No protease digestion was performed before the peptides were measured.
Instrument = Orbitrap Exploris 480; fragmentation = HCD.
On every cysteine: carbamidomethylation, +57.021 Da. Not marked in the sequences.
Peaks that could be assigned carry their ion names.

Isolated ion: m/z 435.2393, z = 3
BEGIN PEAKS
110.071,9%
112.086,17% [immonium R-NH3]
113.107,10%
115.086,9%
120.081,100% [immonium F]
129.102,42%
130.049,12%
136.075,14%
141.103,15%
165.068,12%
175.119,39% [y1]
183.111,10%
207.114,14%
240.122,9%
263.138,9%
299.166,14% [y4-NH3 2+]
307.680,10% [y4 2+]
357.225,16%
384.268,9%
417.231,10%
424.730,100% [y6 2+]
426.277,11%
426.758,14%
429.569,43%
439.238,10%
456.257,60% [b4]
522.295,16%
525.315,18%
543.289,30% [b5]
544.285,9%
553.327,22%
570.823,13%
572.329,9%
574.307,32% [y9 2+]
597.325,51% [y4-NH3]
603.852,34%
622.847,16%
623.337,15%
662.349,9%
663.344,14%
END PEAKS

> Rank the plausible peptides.
1. RAIDSFPRWR 99%

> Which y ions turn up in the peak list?
y1, y4, y6 and y9.

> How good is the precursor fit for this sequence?
The calculated m/z comes out at 435.2388, for an error of +1.2 ppm.